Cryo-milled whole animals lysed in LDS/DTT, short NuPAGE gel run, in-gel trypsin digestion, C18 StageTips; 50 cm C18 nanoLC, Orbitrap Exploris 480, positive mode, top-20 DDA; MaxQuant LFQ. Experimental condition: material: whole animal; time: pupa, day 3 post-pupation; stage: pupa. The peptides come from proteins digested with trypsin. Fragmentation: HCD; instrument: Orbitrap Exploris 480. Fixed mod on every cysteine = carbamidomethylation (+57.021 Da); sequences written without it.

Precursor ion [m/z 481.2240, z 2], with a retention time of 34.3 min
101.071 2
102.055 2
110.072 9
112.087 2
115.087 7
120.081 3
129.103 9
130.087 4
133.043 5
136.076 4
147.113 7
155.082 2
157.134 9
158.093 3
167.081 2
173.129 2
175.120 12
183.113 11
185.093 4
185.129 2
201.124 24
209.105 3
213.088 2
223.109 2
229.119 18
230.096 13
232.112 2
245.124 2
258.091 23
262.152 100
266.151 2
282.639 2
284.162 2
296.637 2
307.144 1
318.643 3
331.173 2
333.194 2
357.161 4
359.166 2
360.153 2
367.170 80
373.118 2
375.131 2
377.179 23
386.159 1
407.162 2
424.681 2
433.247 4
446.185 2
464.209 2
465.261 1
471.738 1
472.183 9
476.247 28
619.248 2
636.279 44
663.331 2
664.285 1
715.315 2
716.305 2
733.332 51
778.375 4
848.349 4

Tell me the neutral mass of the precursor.
(m/z − 1.00728) × 2 = 960.433 Da.

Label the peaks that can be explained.
112.09,Imm-R-17
133.04,Imm-C(cam)
158.09,y1-17
175.12,y1
185.09,internal-DP-28
201.12,a2
213.09,internal-DP
229.12,b2
230.10,internal-PC-28
245.12,y2-17
258.09,internal-PC
262.15,y2
318.64,y5^2
357.16,internal-PCV
359.17,y3-18
360.15,y3-17
367.17,y6^2
373.12,internal-DPC
377.18,y3
424.68,y7^2
476.25,y4
619.25,y5-17
636.28,y5
715.32,y6-18
716.31,y6-17
733.33,y6

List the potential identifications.
IDPCVN(deam)SR (almost certain)